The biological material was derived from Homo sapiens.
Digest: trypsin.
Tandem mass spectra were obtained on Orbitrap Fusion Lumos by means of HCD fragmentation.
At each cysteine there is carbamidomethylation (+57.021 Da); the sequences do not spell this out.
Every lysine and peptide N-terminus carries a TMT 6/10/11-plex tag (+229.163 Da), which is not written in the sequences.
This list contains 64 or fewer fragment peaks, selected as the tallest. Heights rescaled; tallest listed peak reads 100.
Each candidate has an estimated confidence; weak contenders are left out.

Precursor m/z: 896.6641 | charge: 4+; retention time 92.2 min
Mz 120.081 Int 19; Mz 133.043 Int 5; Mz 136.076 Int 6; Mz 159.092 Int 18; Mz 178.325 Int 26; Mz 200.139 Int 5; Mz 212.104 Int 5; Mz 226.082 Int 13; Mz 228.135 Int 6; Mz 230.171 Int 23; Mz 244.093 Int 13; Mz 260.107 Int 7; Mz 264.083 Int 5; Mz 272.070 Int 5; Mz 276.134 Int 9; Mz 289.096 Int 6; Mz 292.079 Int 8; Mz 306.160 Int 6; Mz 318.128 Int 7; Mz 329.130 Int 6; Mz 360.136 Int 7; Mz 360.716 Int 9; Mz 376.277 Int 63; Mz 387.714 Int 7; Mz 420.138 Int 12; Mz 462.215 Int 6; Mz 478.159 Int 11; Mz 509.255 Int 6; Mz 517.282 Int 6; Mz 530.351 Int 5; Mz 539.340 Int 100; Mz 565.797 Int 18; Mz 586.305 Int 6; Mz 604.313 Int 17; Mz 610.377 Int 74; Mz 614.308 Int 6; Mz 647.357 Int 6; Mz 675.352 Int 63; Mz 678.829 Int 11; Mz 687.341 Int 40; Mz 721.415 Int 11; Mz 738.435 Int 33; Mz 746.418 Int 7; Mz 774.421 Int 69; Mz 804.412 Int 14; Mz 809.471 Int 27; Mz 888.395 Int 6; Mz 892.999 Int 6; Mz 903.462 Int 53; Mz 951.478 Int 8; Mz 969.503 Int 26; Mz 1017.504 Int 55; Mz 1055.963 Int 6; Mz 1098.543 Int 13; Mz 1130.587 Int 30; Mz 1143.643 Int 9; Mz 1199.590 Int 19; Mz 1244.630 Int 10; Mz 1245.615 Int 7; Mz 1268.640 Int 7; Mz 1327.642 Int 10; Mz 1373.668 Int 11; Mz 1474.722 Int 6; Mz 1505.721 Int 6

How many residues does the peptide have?
The peptide is 26 residues long.

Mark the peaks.
376.277: y1+, 539.340: y2+, 610.377: y3+, 738.435: y4+, 809.471: y5+, 969.503: y6+, 1098.543: y7+, 1199.590: y8+, 1327.642: y9+, 1474.722: y10+, 517.282: b3+, 604.313: b4+, 675.352: b5+, 774.421: b6+, 903.462: b7+, 1017.504: b8+, 1130.587: b9+, 1244.630: b10+, 1373.668: b11+, 721.415: y4-NH3+, 586.305: b4-H2O+, 647.357: a5+, 200.139: int NL-CO, 226.082: int EN-H2O, 228.135: int NL, 244.093: int EN, 260.107: int MQ, 264.083: int CM-CO, 276.134: int FQ, 289.096: int QC, 292.079: int CM, 318.128: int MW, 360.136: int CAQ, 420.138: int MQC, 462.215: int WFQ, 478.159: int CMW, 120.081: imm F, 133.043: imm C(cam), 136.076: imm Y, 159.092: imm W, 230.171: tag ion

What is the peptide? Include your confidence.
EGTSAVENLNEMQCMWFQTECAQAYK (99%)